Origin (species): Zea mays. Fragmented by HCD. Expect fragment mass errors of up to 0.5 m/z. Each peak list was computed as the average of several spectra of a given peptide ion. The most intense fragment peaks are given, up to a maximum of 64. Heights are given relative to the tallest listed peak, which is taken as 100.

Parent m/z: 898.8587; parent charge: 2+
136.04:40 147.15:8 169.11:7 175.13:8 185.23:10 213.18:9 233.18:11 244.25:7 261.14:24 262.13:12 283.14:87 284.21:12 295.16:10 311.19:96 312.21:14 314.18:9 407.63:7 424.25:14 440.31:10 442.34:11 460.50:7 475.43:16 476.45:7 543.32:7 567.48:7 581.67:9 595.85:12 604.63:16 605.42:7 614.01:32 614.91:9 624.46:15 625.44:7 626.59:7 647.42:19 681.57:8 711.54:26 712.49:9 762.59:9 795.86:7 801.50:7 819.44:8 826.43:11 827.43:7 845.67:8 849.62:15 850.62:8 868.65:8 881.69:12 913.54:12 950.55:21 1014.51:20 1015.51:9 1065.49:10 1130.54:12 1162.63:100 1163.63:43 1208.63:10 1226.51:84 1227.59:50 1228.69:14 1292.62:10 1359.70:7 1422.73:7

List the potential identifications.
FYMEPDTSDSGSM(+15.99)ASR, 0.99

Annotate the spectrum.
136.04 is imm(Y), 175.13 is y1, 244.25 is y2-18, 283.14 is a2, 311.19 is b2, 424.25 is b3-18, 442.34 is b3, 543.32 is a4, 567.48 is y5, 614.01 is y12^2+, 624.46 is y6, 625.44 is y6 iso1, 711.54 is y7, 712.49 is y7 iso1, 826.43 is y8, 827.43 is y8 iso1, 913.54 is y9, 1014.51 is y10, 1015.51 is y10 iso1, 1208.63 is y12-18, 1226.51 is y12, 1227.59 is y12 iso1

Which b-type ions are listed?
b2 and b3.

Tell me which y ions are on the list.
y1, y5, y6, y7, y8, y9, y10 and y12.

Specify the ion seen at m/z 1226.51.
Peak at m/z 1226.51, assigned y12: the last 12 residues (PDTSDSGSMASR), charge 1+.